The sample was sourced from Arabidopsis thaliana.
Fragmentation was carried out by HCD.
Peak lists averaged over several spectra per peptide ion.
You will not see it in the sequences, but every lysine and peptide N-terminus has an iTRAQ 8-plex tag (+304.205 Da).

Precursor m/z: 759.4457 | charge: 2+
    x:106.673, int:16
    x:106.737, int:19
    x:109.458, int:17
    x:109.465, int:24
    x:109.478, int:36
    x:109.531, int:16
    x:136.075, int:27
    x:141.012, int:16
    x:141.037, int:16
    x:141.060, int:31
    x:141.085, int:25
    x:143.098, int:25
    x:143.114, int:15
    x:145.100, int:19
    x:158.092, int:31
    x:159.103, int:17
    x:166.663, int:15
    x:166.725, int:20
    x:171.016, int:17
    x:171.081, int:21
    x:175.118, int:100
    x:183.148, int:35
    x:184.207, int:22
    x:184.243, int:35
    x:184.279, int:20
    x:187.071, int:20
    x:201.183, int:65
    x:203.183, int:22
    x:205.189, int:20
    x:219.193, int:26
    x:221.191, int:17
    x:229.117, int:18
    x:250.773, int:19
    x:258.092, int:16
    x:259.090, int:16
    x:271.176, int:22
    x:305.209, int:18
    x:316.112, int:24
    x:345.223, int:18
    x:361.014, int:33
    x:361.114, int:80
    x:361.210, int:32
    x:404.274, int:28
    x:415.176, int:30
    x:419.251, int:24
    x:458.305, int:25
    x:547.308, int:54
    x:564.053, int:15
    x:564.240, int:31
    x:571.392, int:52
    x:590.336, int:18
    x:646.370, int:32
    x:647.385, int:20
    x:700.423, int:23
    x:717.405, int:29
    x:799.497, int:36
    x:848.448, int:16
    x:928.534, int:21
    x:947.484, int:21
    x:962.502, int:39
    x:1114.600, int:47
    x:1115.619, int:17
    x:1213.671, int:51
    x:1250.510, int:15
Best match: VGEEVEILGLR (99%)
Calculated monoisotopic mass: 1516.8768 Da
Fragment ions:
175.118: y(1)
345.223: y(3)
458.305: y(4)
571.392: y(5)
700.423: y(6)
799.497: y(7)
928.534: y(8)
1114.600: y(10)
404.274: b(1)
590.336: b(3)
947.484: b(6)
158.092: y(1)-NH3
271.176: y(2)-NH3
316.112: internal GEE
415.176: internal GEEV
305.209: tag ion
1115.619: y(10) 13C